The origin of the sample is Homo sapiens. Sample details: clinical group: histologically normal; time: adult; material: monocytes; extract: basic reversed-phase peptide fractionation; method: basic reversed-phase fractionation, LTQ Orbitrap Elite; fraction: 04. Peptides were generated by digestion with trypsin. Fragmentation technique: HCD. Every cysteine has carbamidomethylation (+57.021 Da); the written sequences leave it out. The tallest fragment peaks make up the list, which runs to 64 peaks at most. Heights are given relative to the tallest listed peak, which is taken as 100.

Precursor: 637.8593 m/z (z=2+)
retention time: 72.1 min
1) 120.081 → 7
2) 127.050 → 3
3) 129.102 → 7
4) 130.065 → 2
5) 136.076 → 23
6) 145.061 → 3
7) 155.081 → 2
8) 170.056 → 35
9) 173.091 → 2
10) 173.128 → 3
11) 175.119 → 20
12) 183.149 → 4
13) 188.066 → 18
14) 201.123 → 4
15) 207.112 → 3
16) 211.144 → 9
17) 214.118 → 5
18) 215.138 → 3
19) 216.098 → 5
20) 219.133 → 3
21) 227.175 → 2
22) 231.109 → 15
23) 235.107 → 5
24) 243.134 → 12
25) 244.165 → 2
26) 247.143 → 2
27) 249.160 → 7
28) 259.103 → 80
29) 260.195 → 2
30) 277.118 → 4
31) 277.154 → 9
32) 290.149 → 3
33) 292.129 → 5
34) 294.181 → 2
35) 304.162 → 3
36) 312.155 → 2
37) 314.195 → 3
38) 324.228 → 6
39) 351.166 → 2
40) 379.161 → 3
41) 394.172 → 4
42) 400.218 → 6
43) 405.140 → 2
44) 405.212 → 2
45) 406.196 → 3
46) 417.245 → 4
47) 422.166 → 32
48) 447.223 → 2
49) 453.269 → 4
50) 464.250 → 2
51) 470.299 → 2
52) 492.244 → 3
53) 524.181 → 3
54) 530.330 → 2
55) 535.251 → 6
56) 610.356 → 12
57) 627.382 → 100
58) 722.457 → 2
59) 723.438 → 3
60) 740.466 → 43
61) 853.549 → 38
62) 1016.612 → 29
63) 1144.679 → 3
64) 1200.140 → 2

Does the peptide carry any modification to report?
Yes, the peptide bears carbamylation on the N-terminus.

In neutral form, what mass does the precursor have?
1273.704 Da, which is the difference m/z − 1.00728 multiplied by 2.

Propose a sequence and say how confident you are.
[+43.0058]-SGAYLIPLLER
Probability correct: 0.99

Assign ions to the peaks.
mz,ion
175.119,y1
304.162,y2
417.245,y3
530.330,y4
627.382,y5
314.195,y5²⁺
740.466,y6
853.549,y7
1016.612,y8
1144.679,y10
188.066,b2
259.103,b3
422.166,b4
535.251,b5
400.218,y3-NH3
610.356,y5-NH3
722.457,y6-H2O
723.438,y6-NH3
170.056,b2-H2O
231.109,a3
394.172,a4
183.149,IP-CO internal
207.112,AY-CO internal
211.144,IP internal
215.138,LE-CO internal
227.175,LI internal
235.107,AY internal
243.134,LE internal
249.160,YL-CO internal
277.154,YL internal
292.129,GAY internal
324.228,LIP internal
405.212,GAYL internal
453.269,PLLE internal
136.076,imm(Y)

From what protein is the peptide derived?
Probable ATP-dependent RNA helicase DDX6 (DDX6, P26196), residues 147 to 157.

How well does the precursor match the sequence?
Expected m/z 637.8588; deviation +0.8 ppm.